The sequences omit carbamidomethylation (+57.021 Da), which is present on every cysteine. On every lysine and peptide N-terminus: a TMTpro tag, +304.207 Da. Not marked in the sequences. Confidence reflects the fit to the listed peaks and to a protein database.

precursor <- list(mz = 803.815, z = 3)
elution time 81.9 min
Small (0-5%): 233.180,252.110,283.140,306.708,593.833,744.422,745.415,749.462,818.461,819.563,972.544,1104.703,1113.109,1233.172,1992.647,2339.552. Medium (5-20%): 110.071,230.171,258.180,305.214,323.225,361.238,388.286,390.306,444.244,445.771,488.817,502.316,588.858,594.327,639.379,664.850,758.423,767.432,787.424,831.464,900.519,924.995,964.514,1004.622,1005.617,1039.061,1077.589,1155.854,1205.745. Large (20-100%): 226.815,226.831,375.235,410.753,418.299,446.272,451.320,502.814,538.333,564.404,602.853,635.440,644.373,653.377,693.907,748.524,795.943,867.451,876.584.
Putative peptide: IPPHAALAETVEGAIAIK [near certain]
Elemental formula: C98[13C]14H187N23[15N]4O30
Calculated monoisotopic mass: 2408.4288 Da
Share of listed intensity explained: 75%
Bond coverage: 15 of 17
Precursor neutral mass: 2408.423 Da
Residues the ladder does not order: P2-H4
Fragment matches: b6^2 446.272, b10-18^2 644.373, b7^2 502.814, y1 451.320, b5^2 410.753, b9^2 602.853, y3 635.440, b1 418.299, b4^2 375.235, b8^2 538.333, b13^2 795.943, b10^2 653.377, y2 564.404, b11-18^2 693.907, y4 748.524, y6 876.584, y7 1005.617, b12^2 767.432, b14^2 831.464, intact tag 305.214, imm. H 110.071, y9 1205.745, b12-18^2 758.423, b7 1004.622, a1 390.306, b4 749.462, y5 819.563, y8 1104.703

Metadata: Digestion protease: trypsin. MS used: Orbitrap Fusion Lumos.